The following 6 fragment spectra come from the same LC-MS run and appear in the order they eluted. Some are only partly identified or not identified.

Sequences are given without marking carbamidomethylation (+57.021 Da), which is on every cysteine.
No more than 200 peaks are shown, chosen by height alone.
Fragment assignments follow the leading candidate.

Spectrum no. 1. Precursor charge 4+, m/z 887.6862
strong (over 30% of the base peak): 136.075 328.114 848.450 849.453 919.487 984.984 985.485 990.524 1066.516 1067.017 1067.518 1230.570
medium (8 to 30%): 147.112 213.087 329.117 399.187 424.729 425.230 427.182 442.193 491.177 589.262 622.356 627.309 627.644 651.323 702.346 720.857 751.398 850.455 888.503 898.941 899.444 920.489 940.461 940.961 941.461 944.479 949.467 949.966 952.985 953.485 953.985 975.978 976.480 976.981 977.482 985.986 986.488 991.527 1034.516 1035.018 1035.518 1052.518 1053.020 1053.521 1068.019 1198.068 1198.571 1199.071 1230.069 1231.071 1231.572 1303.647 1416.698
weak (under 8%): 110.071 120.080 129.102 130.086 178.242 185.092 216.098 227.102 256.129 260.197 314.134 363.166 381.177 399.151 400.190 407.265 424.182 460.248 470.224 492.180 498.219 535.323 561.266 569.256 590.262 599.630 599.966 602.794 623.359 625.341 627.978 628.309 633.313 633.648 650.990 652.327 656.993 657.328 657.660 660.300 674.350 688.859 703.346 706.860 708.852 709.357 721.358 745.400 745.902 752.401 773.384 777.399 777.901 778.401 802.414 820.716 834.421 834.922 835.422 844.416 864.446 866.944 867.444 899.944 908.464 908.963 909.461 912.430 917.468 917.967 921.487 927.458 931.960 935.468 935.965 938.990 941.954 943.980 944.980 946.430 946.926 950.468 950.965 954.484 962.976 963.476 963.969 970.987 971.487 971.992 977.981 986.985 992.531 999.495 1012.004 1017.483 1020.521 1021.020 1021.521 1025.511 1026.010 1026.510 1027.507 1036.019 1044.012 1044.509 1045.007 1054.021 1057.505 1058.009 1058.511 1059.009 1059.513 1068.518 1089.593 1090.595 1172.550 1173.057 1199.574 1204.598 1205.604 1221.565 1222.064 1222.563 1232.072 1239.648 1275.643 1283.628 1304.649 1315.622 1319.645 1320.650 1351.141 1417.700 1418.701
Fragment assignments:
147.112: y1+ +K
260.197: y2+ +I
407.265: y3+ +F
535.323: y4+ +Q
622.356: y5+ +S
751.398: y6+ +E
848.450: y7+ +P
424.729: y7++
919.487: y8+ +A
460.248: y8++
990.524: y9+ +A
1089.593: y10+ +V
1319.645: y12+ +DD
1416.698: y13+ +P
708.852: y13++
657.328: b5+
602.794: b10++
1303.647: b11+ +V
720.857: b12++ +H
777.399: b13++ +L
834.421: b14++ +N
898.941: b15++ +E
599.630: b15+++
949.467: b16++ +T
633.313: b16+++
984.984: b17++ +A
656.993: b17+++
1066.516: b18++ +Y
1172.550: b20++ +PD
1230.069: b21++ +D
129.102: y1-H2O+
130.086: y1-NH3+
1239.648: b11-CH4SO+
940.461: b16-H2O++
975.978: b17-H2O++
1057.505: b18-H2O++
1058.009: b18-NH3++
1221.565: b21-NH3++
185.092: internal PD-CO
213.087: internal PD
216.098: internal QS
227.102: internal PE
314.134: internal PES
328.114: internal PDD
363.166: internal SQF
427.182: internal PDDV
442.193: internal PESQ
491.177: internal YPDD
498.219: internal PDDVA
569.256: internal PDDVAA
589.262: internal PESQF
702.346: internal PESQFI
110.071: Imm-H
120.080: Imm-F
136.075: Imm-Y
329.117: internal PDD isotope
425.230: y7++ isotope
492.180: internal YPDD isotope
590.262: internal PESQF isotope
599.966: b15+++ isotope
623.359: y5+ isotope
633.648: b16+++ isotope
703.346: internal PESQFI isotope
709.357: y13++ isotope
721.358: b12++ isotope
752.401: y6+ isotope
777.901: b13++ isotope
778.401: b13++ 2nd isotope
834.922: b14++ isotope
835.422: b14++ 2nd isotope
849.453: y7+ isotope
850.455: y7+ 2nd isotope
899.444: b15++ isotope
899.944: b15++ 2nd isotope
920.489: y8+ isotope
921.487: y8+ 2nd isotope
940.961: b16-H2O++ isotope
941.461: b16-H2O++ 2nd isotope
949.966: b16++ isotope
950.468: b16++ 2nd isotope
950.965: b16++ 3rd isotope
976.480: b17-H2O++ isotope
976.981: b17-H2O++ 2nd isotope
977.482: b17-H2O++ 3rd isotope
985.485: b17++ isotope
985.986: b17++ 2nd isotope
986.488: b17++ 3rd isotope
991.527: y9+ isotope
992.531: y9+ 2nd isotope
1058.511: b18-NH3++ isotope
1059.009: b18-NH3++ 2nd isotope
1059.513: b18-NH3++ 3rd isotope
1067.017: b18++ isotope
1067.518: b18++ 2nd isotope
1068.019: b18++ 3rd isotope
1090.595: y10+ isotope
1173.057: b20++ isotope
1222.064: b21-NH3++ isotope
1222.563: b21-NH3++ 2nd isotope
1230.570: b21++ isotope
1231.071: b21++ 2nd isotope
1231.572: b21++ 3rd isotope
1304.649: b11+ isotope
1320.650: y12+ isotope
1417.700: y13+ isotope
1418.701: y13+ 2nd isotope
Candidate: K(+42.01)RQSDM(+15.99)VMVAVHLNETAYPDDVAAPESQFIK, probability 55%; or (+42.01)-KRQSDMVM(+15.99)VAVHLNETAYPDDVAAPESQFIK, probability 5%
Localization is not certain.

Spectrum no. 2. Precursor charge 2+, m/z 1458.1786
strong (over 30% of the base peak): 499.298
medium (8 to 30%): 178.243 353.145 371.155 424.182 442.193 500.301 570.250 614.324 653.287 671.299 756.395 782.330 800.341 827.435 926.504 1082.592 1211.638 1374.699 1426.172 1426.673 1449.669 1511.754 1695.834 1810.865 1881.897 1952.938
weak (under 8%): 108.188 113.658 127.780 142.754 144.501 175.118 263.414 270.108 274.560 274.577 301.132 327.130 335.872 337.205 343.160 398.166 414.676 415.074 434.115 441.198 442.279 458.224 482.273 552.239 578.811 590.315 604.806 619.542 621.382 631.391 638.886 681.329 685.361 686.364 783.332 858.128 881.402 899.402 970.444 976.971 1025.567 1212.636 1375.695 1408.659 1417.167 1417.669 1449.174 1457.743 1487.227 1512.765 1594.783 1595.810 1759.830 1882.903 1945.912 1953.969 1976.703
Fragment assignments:
175.118: y1+ +R
442.279: y4+ +PGI
499.298: y5+ +G
614.324: y6+ +D
685.361: y7+ +A
756.395: y8+ +A
827.435: y9+ +A
926.504: y10+ +V
1025.567: y11+ +V
1082.592: y12+ +G
1211.638: y13+ +E
1374.699: y14+ +Y
1511.754: y15+ +H
1759.830: y17+ +TM(+15.99)
1945.912: y19+ +AD
270.108: b3+ +(+26.02)-AGD
371.155: b4+ +T
442.193: b5+ +A
570.250: b6+ +Q
671.299: b7+ +T
800.341: b8+ +E
899.402: b9+ +V
970.444: b10+ +A
482.273: y5-NH3+
1695.834: y17-CH4SO+
1810.865: y18-CH4SO+
1881.897: y19-CH4SO+
1952.938: y20-CH4SO+
353.145: b4-H2O+
424.182: b5-H2O+
552.239: b6-H2O+
653.287: b7-H2O+
782.330: b8-H2O+
881.402: b9-H2O+
343.160: a4+
1426.172: parent-CH4SO++
1449.174: parent-H2O++
1449.669: parent-NH3++
327.130: internal DGPG
458.224: internal QTEV
500.301: y5+ isotope
686.364: y7+ isotope
783.332: b8-H2O+ isotope
1212.636: y13+ isotope
1375.695: y14+ isotope
1426.673: parent-CH4SO++ isotope
1512.765: y15+ isotope
1882.903: y19-CH4SO+ isotope
Candidate: (+26.02)-AGDTAQTEVAADTM(+15.99)HYEGVVAAADGPGIR, probability 90%
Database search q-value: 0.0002; Order taken from the database: A1-D3, A11-D12, T13-M14, P26-I28

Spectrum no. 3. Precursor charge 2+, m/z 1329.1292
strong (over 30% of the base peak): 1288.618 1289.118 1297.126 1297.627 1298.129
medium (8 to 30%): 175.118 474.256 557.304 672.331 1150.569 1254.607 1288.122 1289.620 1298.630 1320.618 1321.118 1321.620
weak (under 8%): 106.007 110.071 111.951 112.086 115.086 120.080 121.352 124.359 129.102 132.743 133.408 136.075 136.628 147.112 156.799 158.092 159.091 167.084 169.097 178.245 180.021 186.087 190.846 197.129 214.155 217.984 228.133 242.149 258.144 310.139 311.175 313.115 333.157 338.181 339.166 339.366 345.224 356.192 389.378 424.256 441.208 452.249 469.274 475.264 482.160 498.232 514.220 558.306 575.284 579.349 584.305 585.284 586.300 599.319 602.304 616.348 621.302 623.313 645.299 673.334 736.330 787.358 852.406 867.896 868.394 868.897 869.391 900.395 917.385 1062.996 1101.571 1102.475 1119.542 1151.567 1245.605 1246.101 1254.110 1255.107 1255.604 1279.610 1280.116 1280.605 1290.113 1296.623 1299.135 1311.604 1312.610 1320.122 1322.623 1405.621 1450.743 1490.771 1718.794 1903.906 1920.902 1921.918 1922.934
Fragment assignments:
175.118: y1+ +R
345.224: y3+ +AV
621.302: y5+ +M(+15.99)E
736.330: y6+ +D
242.149: b2+ +QL
356.192: b3+ +N
469.274: b4+ +L
616.348: b5+ +F
1490.771: b12+
1920.902: b15+ +WED
158.092: y1-NH3+
557.304: y5-CH4SO+
672.331: y6-CH4SO+
787.358: y7-CH4SO+
1102.475: y9-CH4SO+
338.181: b3-H2O+
339.166: b3-NH3+
452.249: b4-NH3+
599.319: b5-NH3+
1903.906: b15-NH3+
214.155: a2+
1296.623: parent-CH4SO++
1320.122: parent-NH3++
112.086: Imm-R-NH3
120.080: Imm-F
136.075: Imm-Y
159.091: Imm-W
558.306: y5-CH4SO+ isotope
673.334: y6-CH4SO+ isotope
1297.126: parent-CH4SO++ isotope
1297.627: parent-CH4SO++ 2nd isotope
1298.129: parent-CH4SO++ 3rd isotope
1320.618: parent-NH3++ isotope
1321.118: parent-NH3++ 2nd isotope
1321.620: parent-NH3++ 3rd isotope
1921.918: b15+ isotope
1922.934: b15+ 2nd isotope
Candidate: QLNLFLEGQQYRWEDDM(+15.99)EAVR selected as M+1, probability 90%
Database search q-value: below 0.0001; Order taken from the database: Q1-L2, L6-R12, W13-D15, M17-E18, A19-V20

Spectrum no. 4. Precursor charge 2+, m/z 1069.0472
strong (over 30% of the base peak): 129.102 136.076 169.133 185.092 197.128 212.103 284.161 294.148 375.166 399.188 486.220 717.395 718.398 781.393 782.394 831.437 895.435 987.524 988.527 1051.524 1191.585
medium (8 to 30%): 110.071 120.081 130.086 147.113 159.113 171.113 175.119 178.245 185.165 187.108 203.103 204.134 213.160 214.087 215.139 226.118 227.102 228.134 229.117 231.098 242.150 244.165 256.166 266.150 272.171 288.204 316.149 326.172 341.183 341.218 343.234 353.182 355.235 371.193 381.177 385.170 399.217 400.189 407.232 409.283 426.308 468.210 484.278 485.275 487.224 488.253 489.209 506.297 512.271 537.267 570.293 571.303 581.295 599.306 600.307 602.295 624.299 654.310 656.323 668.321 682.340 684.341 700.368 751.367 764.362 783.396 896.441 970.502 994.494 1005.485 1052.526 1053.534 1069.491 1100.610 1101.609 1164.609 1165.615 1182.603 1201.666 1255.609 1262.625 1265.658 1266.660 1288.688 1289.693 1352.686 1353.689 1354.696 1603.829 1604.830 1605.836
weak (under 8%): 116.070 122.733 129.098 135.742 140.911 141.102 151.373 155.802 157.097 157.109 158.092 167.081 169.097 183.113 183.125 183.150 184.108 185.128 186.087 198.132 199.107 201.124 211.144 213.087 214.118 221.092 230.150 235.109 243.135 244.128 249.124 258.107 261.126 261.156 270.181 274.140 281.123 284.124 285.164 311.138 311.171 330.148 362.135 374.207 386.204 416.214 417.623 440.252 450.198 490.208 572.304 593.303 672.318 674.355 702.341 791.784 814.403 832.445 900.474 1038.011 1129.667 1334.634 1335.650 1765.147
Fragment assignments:
147.113: y1+ +K
294.148: y2+ +M(+15.99)
407.232: y3+ +L
570.293: y4+ +Y
684.341: y5+ +N
781.393: y6+ +P
895.435: y7+ +N
994.494: y8+ +V
1051.524: y9+ +G
1164.609: y10+ +L
1265.658: y11+ +T
1352.686: y12+ +S
187.108: b2+ +SV
274.140: b3+ +S
371.193: b4+ +P
672.318: b7+ +VSD
129.102: y1-H2O+
130.086: y1-NH3+
230.150: y2-CH4SO+
343.234: y3-CH4SO+
506.297: y4-CH4SO+
717.395: y6-CH4SO+
764.362: y6-NH3+
831.437: y7-CH4SO+
987.524: y9-CH4SO+
1100.610: y10-CH4SO+
1288.688: y12-CH4SO+
1335.650: y12-NH3+
1603.829: y15-CH4SO+
169.097: b2-H2O+
353.182: b4-H2O+
654.310: b7-H2O+
159.113: a2+
266.150: internal VSP-H2O
270.181: internal LGV
284.161: internal VSP
311.171: internal VNP
316.149: internal SDI
375.166: internal PNY
399.188: internal PVSD
488.253: internal PNYL
489.209: internal NPNY
512.271: internal PVSDI
599.306: internal PVSDIS
136.076: Imm-Y
285.164: internal VSP isotope
400.189: internal PVSD isotope
600.307: internal PVSDIS isotope
718.398: y6-CH4SO+ isotope
782.394: y6+ isotope
783.396: y6+ 2nd isotope
832.445: y7-CH4SO+ isotope
896.441: y7+ isotope
988.527: y9-CH4SO+ isotope
1052.526: y9+ isotope
1053.534: y9+ 2nd isotope
1101.609: y10-CH4SO+ isotope
1165.615: y10+ isotope
1266.660: y11+ isotope
1289.693: y12-CH4SO+ isotope
1353.689: y12+ isotope
1354.696: y12+ 2nd isotope
1604.830: y15-CH4SO+ isotope
1605.836: y15-CH4SO+ 2nd isotope
Candidate: SVSPVSDISTLGVNPNYLM(+15.99)K, probability 95%
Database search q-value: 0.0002; Order taken from the database: S1-V2, V5-D7

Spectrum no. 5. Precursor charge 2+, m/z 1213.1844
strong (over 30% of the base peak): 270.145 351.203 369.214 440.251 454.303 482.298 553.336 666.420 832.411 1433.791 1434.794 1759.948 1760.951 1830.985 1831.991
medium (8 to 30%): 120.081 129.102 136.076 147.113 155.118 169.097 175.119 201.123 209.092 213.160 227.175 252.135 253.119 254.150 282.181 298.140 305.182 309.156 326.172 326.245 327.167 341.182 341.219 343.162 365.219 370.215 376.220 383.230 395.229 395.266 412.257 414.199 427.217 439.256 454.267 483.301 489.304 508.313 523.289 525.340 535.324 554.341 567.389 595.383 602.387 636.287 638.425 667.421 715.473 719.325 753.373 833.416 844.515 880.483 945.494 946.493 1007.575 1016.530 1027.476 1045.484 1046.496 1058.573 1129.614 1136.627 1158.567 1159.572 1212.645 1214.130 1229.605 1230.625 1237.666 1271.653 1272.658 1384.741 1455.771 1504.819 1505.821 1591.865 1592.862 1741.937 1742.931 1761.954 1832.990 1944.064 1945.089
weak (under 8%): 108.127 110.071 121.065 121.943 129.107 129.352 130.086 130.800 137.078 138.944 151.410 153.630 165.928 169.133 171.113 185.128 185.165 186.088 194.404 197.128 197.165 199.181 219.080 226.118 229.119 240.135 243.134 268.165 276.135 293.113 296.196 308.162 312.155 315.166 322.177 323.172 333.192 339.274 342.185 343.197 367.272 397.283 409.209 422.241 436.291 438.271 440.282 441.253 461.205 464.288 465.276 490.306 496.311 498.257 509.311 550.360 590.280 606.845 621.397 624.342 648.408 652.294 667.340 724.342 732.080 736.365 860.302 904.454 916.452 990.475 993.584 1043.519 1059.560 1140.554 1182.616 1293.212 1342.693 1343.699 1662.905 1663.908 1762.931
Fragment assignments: none made
Candidate: unassigned

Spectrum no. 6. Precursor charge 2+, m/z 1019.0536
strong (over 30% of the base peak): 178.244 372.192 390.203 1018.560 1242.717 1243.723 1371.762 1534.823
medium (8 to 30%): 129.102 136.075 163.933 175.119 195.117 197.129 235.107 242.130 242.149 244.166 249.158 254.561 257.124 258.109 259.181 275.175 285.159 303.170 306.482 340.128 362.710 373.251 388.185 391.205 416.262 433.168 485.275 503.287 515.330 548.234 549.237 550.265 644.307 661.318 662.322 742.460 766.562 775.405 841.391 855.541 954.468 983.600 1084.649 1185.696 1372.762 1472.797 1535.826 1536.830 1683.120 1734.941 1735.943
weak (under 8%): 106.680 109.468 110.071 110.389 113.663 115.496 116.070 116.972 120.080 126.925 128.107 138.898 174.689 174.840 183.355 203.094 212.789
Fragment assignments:
175.119: y1+ +R
416.262: y4+ +AAV
515.330: y5+ +V
742.460: y7+ +QV
855.541: y8+ +L
983.600: y9+ +Q
1084.649: y10+ +T
1185.696: y11+ +T
1242.717: y12+ +G
1371.762: y13+ +E
1534.823: y14+ +Y
1734.941: y16+ +SI
303.170: b2+ +(+42.01)-IF
390.203: b3+ +S
503.287: b4+ +I
285.159: b2-H2O+
372.192: b3-H2O+
485.275: b4-H2O+
128.107: a1+
275.175: a2+
235.107: internal FS
242.149: internal QL
388.185: internal GTTQ
120.080: Imm-F
136.075: Imm-Y
391.205: b3+ isotope
1243.723: y12+ isotope
1372.762: y13+ isotope
1535.826: y14+ isotope
1536.830: y14+ 2nd isotope
1735.943: y16+ isotope
Candidate: (+42.01)-IFSIYEGTTQLQVVAAVR, probability 85%
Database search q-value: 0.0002; Order taken from the database: I1-F2, Q12-V13, A15-V17

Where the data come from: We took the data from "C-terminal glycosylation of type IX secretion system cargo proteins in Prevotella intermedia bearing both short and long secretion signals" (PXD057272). The sample was obtained from Prevotella intermedia ATCC 25611 = DSM 20706. The protease used was trypsin. The peptides were measured on Orbitrap Fusion Lumos.